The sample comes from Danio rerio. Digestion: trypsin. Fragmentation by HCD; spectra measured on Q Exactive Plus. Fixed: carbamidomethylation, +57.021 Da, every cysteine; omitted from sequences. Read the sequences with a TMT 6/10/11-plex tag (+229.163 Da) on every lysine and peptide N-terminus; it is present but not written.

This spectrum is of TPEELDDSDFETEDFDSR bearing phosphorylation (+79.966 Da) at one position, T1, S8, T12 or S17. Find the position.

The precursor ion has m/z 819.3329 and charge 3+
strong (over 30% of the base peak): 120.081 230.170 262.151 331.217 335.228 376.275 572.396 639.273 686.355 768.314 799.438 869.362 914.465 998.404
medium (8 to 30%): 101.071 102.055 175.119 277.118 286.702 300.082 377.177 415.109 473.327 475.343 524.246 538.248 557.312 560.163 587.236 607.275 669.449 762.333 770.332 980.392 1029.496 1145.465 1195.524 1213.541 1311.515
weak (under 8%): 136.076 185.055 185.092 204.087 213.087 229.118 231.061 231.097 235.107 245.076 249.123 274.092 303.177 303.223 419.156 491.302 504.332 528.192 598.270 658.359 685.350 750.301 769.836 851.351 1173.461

The modification is located at S8, i.e. TPEELDDS(+79.97)DFETEDFDSR. It is S8, and not T12, that fits y7 at 869.362, y8 at 998.404 and b9 at 1311.515. Evidence: b4 at 686.355, b5 at 799.438 and b6 at 914.465. Fits S8. Does not fit T1. Agreement with y2 at 262.151, y7 at 869.362 and y8 at 998.404 is found for S8 but not for S17.

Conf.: 99%
Ions assigned:
175.119  y1
262.151  y2
377.177  y3
524.246  y4
639.273  y5
768.314  y6
869.362  y7
998.404  y8
1145.465  y9
331.217  b1
557.312  b3
686.355  b4
799.438  b5
914.465  b6
1029.496  b7
1311.515  b9
750.301  y6-H2O
851.351  y7-H2O
980.392  y8-H2O
1213.541  b9-H3PO4
303.223  a1
658.359  a4
213.087  internal ET-H2O
229.118  internal LD
231.061  internal DD
231.097  internal ET
245.076  internal ED
249.123  internal FE-CO
277.118  internal FE
102.055  imm E
120.081  imm F
230.170  intact tag